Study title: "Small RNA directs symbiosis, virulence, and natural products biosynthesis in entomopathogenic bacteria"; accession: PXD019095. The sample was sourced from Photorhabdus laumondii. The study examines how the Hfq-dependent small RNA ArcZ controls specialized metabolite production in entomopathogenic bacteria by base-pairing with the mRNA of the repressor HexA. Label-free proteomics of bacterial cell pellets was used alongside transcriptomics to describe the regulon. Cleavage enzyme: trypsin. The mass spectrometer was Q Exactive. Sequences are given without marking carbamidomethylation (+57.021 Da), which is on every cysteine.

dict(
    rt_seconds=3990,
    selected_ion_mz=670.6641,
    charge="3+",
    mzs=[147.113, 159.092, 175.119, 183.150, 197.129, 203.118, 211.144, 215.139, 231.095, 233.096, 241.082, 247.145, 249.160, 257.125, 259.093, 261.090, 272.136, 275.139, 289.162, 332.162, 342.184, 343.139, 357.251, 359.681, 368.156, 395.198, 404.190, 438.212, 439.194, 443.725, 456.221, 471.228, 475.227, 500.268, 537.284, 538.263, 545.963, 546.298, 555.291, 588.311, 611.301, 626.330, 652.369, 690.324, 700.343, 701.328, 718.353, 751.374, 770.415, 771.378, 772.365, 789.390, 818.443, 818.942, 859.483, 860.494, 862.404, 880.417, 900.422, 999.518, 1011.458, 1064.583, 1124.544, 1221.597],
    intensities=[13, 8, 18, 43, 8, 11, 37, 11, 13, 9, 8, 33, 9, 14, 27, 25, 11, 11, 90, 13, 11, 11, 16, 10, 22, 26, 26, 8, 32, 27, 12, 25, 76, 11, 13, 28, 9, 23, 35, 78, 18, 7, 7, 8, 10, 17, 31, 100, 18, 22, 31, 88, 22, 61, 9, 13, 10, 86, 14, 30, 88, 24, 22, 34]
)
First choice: QQQAVYAPLMEYIADNR
Estimated probability: 0.99
Close rivals: none
Modifications: none
Formula: C88H136N24O28S
Theoretical neutral mass: 2008.9677 Da
Error: +1.4 ppm
Share of listed intensity explained: 72%
Backbone bonds with an ion: 14 of 16
Protein's organism: Photorhabdus laumondii
Neutral mass: 2008.970 Da
Marked peaks: y1 at 175.12; y2 at 289.16; y3 at 404.19; y4 at 475.23; y5 at 588.31; y6 at 751.37; y7 at 880.42; y8 at 1011.46; y9 at 1124.54; y10 at 1221.60; y10^2+ at 611.30; b2 at 257.13; b4 at 456.22; b5 at 555.29; b6 at 718.35; b7 at 789.39; b9 at 999.52; y2-NH3 at 272.14; y7-H2O at 862.40; b3-NH3 at 368.16; b4-H2O at 438.21; b4-NH3 at 439.19; b5-H2O at 537.28; b5-NH3 at 538.26; b6-H2O at 700.34; b6-NH3 at 701.33; b7-H2O at 771.38; b7-NH3 at 772.37; internal PL-CO at 183.15; internal PL at 211.14; internal ME-CO at 233.10; internal ME at 261.09; internal YAP at 332.16; internal PLM at 342.18; internal PLME at 471.23